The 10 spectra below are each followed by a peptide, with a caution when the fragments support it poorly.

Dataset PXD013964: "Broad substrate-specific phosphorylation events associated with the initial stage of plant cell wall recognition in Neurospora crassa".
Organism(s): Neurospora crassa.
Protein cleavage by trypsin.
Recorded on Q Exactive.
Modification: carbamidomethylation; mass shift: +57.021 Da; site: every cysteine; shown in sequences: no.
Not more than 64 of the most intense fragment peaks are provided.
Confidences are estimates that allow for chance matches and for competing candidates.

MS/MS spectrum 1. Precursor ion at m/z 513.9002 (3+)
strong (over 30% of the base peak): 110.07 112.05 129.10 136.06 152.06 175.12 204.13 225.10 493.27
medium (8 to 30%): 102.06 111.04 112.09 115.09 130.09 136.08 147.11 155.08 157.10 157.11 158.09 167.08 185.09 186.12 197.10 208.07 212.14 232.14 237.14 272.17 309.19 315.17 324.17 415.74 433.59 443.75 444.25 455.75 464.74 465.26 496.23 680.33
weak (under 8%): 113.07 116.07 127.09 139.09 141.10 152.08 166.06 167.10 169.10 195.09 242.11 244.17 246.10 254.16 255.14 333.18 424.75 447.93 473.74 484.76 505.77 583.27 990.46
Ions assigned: 129.10 [y1-H2O]; 225.10 [b2]; 110.07 [imm H]; 204.13 [y2]; 136.08 [imm Y]; 324.17 [b3]; 130.09 [y1-NH3]; 147.11 [y1]; 197.10 [a2]; 680.33 [y6]; 315.17 [y3-H2O]; 186.12 [y2-H2O]; 102.06 [imm E]; 496.23 [y4]; 583.27 [y5]; 990.46 [y10-H3PO4]; 473.74 [b10-H3PO4²⁺]; 333.18 [y3]; 242.11 [internal-PSG]
Sequence: SHVKPSGS[Phospho]PSYEGK, probability 85%; or SHVKPS[Phospho]GSPSYEGK, probability 10%
The fragments leave the site open.
Calculated monoisotopic mass: 1538.6766 Da
Matched intensity: 39%
Bonds covered: 8 of 13
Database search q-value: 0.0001

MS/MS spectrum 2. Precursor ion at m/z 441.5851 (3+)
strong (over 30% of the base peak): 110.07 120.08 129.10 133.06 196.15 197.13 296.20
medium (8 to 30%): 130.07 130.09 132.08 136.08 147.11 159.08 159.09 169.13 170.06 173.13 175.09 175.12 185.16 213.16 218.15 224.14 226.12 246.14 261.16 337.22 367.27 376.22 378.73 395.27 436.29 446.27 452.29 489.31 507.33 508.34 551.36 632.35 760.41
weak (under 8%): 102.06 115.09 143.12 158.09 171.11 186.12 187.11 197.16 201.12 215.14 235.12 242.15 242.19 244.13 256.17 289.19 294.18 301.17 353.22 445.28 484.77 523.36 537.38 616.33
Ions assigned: 129.10 [y1-H2O]; 120.08 [imm F]; 147.11 [y1]; 376.22 [y4]; 130.09 [y1-NH3]; 489.31 [y5]; 218.15 [y2]; 616.33 [b6]; 242.15 [b5-H2O²⁺]; 201.12 [y2-NH3]; 289.19 [y3]; 242.19 [b2]
Sequence: KISTADAFISAAK, probability 90%
Calculated monoisotopic mass: 1321.7242 Da
Matched intensity: 29%
Bonds covered: 7 of 12
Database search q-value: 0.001

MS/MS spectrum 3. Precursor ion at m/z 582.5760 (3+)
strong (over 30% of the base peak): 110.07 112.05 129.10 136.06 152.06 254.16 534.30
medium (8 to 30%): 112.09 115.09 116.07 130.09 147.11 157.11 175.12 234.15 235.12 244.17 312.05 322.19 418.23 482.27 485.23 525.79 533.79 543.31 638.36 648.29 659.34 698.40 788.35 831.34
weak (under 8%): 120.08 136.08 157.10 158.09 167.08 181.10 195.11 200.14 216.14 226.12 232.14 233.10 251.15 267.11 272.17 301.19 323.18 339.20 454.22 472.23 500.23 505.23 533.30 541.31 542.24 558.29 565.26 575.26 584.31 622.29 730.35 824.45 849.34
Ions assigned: 129.10 [y1-H2O]; 110.07 [imm H]; 254.16 [b2]; 147.11 [y1]; 130.09 [y1-NH3]; 112.09 [imm R-NH3]; 788.35 [b7-H3PO4]; 418.23 [y4]; 234.15 [y2]; 558.29 [y6-CH4SO]; 136.08 [imm Y]; 323.18 [b3-H3PO4]; 216.14 [y2-H2O]; 622.29 [y6]; 454.22 [b4-H3PO4]
Sequence: RPS[Phospho]MYGNHTGM[Oxidation]PSSK, probability 85%; or RPSMYGNHT[Phospho]GM[Oxidation]PSSK, probability 10%
The fragments leave the site open.
Calculated monoisotopic mass: 1744.7062 Da
Matched intensity: 36%
Bonds covered: 5 of 14

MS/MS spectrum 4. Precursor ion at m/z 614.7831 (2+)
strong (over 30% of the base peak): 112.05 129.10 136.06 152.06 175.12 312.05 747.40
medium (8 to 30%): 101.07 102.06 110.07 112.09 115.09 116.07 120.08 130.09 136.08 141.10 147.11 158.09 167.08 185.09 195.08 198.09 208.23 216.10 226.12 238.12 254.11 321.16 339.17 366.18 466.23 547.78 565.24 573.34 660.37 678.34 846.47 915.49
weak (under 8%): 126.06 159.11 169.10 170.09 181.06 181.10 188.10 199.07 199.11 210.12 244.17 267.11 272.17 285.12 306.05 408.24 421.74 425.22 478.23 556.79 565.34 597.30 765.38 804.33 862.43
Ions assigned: 175.12 [y1]; 747.40 [y7]; 573.34 [y5]; 660.37 [y6]; 112.09 [imm R-NH3]; 158.09 [y1-NH3]; 198.09 [b2-H2O]; 101.07 [a1]; 915.49 [y9-H3PO4]; 216.10 [b2]; 846.47 [y8]; 285.12 [b3-H3PO4]; 188.10 [a2]; 199.07 [b2-NH3]
Sequence: QSS[Phospho]VSSPTSIR, probability 98%
Calculated monoisotopic mass: 1227.5496 Da
Matched intensity: 25%
Bonds covered: 6 of 10
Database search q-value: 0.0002

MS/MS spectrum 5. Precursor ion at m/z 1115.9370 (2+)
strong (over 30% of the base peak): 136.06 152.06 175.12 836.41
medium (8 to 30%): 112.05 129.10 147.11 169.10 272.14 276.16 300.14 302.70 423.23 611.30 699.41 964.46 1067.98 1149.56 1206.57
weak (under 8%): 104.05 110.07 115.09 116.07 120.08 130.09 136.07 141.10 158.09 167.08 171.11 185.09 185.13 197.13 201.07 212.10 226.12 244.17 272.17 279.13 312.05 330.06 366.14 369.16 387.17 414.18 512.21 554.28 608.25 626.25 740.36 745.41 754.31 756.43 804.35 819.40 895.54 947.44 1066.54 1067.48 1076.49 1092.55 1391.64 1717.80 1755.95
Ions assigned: 836.41 [y7]; 175.12 [y1]; 611.30 [y5]; 1206.57 [y11]; 300.14 [b3-H3PO4]; 964.46 [y8]; 423.23 [y3]; 1149.56 [y10]; 276.16 [y2]; 947.44 [y8-NH3]; 201.07 [b2-H3PO4]; 104.05 [imm M]; 387.17 [b4-H3PO4]; 1391.64 [y13]; 554.28 [y4]; 120.08 [imm F]; 226.12 [internal-QP]; 158.09 [y1-NH3]
Sequence: MS[Phospho]VSSTS[Phospho]GQGGQQPQGMFTR, probability 25%; or MS[Phospho]VSST[Phospho]SGQGGQQPQGMFTR, probability 15%; or MS[Phospho]VSS[Phospho]TSGQGGQQPQGMFTR, probability 15%; or MSVS[Phospho]STS[Phospho]GQGGQQPQGMFTR, probability 10%; or something unlisted, probability 35%
The fragments leave the site open.

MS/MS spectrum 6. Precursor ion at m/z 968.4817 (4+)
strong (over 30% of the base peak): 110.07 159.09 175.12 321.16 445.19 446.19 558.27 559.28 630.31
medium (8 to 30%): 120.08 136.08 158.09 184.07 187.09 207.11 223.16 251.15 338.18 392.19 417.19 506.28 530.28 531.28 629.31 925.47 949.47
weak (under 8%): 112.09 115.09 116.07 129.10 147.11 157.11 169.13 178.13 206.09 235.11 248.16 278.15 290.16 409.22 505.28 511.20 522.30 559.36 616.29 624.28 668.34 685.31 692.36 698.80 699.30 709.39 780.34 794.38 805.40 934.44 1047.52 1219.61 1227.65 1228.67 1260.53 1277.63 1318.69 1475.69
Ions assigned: 175.12 [y1]; 110.07 [imm H]; 158.09 [y1-NH3]; 120.08 [imm F]; 1318.69 [y12]; 805.40 [y7]; 934.44 [y8]; 668.34 [y6]; 112.09 [imm R-NH3]; 157.11 [y1-H2O]; 1047.52 [y9]; 1219.61 [y11]; 1475.69 [b12]
Sequence: FIEELIDRCPSDLHPM[Oxidation]AQLSLAVTALEHTSSFAR, probability 60%; or something unlisted, probability 40%

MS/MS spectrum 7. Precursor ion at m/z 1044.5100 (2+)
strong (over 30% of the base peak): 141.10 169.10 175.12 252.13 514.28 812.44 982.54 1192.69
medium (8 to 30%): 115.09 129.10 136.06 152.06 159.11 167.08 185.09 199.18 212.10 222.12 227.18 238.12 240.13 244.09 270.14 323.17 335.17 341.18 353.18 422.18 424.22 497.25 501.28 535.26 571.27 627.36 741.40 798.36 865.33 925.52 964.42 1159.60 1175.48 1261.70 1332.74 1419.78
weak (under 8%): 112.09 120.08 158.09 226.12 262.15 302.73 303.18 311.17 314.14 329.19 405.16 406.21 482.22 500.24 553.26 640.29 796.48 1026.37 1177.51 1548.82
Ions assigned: 514.28 [y4]; 812.44 [y7]; 982.54 [y9]; 1192.69 [y11]; 175.12 [y1]; 169.10 [b2]; 141.10 [a2]; 252.13 [internal-PAT-H2O]; 270.14 [internal-PAT]; 627.36 [y5]; 741.40 [y6]; 240.13 [b3]; 497.25 [y4-NH3]; 1419.78 [y14-H3PO4]; 1332.74 [y13-H3PO4]; 1261.70 [y12-H3PO4]; 212.10 [internal-PN]; 341.18 [b4]; 323.17 [b4-H2O]; 798.36 [b9-H3PO4]; 222.12 [b3-H2O]; 925.52 [y8]; 424.22 [b5-H2O]; 571.27 [b6]; 500.24 [internal-PATTE]; 553.26 [b6-H2O]; 303.18 [y2]; 640.29 [b7-H2O]; 158.09 [y1-NH3]; 112.09 [imm R-NH3]; 1548.82 [y15-H3PO4]
Sequence: APATTESAS[Phospho]PIGIANLPNQR, probability 99%
Calculated monoisotopic mass: 2087.0048 Da
Matched intensity: 66%
Bonds covered: 13 of 19
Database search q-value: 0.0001

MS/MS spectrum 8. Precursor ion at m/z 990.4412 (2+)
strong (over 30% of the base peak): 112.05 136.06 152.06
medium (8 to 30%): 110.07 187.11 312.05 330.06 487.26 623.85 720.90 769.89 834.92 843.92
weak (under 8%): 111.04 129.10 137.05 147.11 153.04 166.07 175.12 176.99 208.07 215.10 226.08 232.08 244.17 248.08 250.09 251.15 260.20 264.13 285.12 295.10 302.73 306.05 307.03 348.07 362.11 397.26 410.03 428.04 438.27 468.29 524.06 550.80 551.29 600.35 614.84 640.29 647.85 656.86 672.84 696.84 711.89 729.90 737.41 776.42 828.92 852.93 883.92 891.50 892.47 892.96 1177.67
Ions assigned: 187.11 [a2]; 110.07 [imm H]; 769.89 [y14-H3PO4²⁺]; 468.29 [y4]; 215.10 [b2]; 129.10 [y1-H2O]; 260.20 [y2]; 1177.67 [y11-H3PO4]; 147.11 [y1]; 672.84 [y12-H3PO4²⁺]; 397.26 [y3]
Sequence: DVEPPS[Phospho]PTAS[Phospho]KKDAHIK, probability 75%; or DVEPPS[Phospho]PT[Phospho]ASKKDAHIK, probability 10%
The fragments leave the site open.

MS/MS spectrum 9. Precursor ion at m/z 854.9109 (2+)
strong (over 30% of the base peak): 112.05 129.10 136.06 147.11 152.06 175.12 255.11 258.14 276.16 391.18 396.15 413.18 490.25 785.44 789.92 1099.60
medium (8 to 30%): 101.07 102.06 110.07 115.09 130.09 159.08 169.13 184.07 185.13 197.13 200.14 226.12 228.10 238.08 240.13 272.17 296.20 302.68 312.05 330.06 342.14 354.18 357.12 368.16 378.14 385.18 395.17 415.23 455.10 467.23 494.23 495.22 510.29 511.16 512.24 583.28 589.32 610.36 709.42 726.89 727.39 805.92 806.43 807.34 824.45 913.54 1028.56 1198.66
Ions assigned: 129.10 [y1-H2O]; 413.18 [b5-H3PO4]; 276.16 [y2]; 258.14 [y2-H2O]; 785.44 [y7]; 391.18 [y3]; 147.11 [y1]; 1099.60 [y10]; 490.25 [y4]; 512.24 [b6-H3PO4]; 228.10 [b3-H3PO4]; 130.09 [y1-NH3]; 806.43 [precursor-H3PO4²⁺ iso1]; 589.32 [y5]; 913.54 [y8]; 296.20 [internal-PVV]; 342.14 [b4-H3PO4]; 805.92 [precursor-H3PO4²⁺]; 159.08 [b2]; 1198.66 [y11]; 1028.56 [y9]; 727.39 [y14-H3PO4²⁺ iso1]; 102.06 [imm E]; 726.89 [y14-H3PO4²⁺]; 510.29 [internal-PVVVD]; 511.16 [b5]; 583.28 [b7-H3PO4]
Sequence: SAS[Phospho]NAVADKPVVVDEK, probability 98%
Calculated monoisotopic mass: 1707.8080 Da
Matched intensity: 49%
Bonds covered: 11 of 15
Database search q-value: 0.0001

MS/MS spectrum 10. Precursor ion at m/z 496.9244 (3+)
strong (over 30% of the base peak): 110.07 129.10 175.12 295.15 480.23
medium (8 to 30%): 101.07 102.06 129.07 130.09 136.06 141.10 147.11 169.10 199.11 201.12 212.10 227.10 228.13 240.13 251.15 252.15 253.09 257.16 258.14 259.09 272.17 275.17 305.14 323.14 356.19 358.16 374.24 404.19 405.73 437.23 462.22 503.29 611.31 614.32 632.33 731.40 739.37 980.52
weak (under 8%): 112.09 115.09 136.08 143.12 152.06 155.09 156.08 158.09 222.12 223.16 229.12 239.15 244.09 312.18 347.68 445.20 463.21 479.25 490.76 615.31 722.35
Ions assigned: 129.10 [y1-H2O]; 632.33 [y5]; 258.14 [b2]; 130.09 [y1-NH3]; 147.11 [y1]; 252.15 [y4²⁺]; 240.13 [b2-H2O]; 257.16 [y2-H2O]; 101.07 [imm Q]; 275.17 [y2]; 102.06 [a1]; 503.29 [y4]; 374.24 [y3]; 739.37 [b7-H2O]; 358.16 [internal-VEE]; 731.40 [y6]; 228.13 [internal-GAV]; 611.31 [b5-H2O]; 614.32 [y5-H2O]; 615.31 [y5-NH3]; 244.09 [internal-DGA]
Sequence: EKKQDGAVEEVQK via the M+1 peak, probability 90%
Calculated monoisotopic mass: 1486.7627 Da
Matched intensity: 37%
Bonds covered: 7 of 12